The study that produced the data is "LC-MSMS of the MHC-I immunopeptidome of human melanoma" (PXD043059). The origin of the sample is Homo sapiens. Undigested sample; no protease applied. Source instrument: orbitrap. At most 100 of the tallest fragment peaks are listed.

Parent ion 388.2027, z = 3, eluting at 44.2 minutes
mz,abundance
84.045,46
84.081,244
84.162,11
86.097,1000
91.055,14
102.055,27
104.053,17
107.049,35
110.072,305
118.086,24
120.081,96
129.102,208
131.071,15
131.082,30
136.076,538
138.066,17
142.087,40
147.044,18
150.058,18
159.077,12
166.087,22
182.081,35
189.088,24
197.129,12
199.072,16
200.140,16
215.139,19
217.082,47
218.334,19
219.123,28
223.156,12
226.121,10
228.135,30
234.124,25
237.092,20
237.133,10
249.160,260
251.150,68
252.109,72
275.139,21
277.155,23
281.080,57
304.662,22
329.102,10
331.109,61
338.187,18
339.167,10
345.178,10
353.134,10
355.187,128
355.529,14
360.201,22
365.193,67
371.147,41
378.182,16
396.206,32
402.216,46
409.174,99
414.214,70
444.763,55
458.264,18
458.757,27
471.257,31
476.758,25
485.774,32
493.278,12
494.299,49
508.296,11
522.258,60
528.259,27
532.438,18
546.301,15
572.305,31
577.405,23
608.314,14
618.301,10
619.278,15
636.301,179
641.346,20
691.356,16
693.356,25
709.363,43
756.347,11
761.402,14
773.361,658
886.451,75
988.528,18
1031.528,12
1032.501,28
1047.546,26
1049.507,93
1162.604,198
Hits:
1. IYIHNIKDM(+15.99): very strong, 99%
Mods: oxidation on M9
Elemental formula: C52H83N13O15S
Share of listed intensity explained: 69%
Backbone bonds with an ion: 7 of 8
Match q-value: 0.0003
Species: Homo sapiens
Neutral mass: 1161.586 Da
Residues the ladder does not order: D8-M9
Interpreted peaks: 84.081 -> imm(K-NH3), 86.097 -> imm(L/I), 102.055 -> y1-CH4SO+, 104.053 -> imm(M), 110.072 -> imm(H), 136.076 -> imm(Y), 200.140 -> internal-NI-CO, 217.082 -> y2-CH4SO+, 223.156 -> internal-IH-CO, 228.135 -> internal-NI, 249.160 -> a2+, 251.150 -> internal-IH, 252.109 -> internal-HN, 277.155 -> b2+, 281.080 -> y2+, 345.178 -> y3-CH4SO+, 365.193 -> internal-IHN, 378.182 -> y6-H2O++, 409.174 -> y3+, 414.214 -> internal-YIH, 458.264 -> y4-CH4SO+, 471.257 -> internal-NIKD, 522.258 -> y4+, 528.259 -> internal-YIHN, 572.305 -> y5-CH4SO+, 619.278 -> y5-NH3+, 636.301 -> y5+, 641.346 -> b5+, 709.363 -> y6-CH4SO+, 773.361 -> y6+, 886.451 -> y7+, 1049.507 -> y8+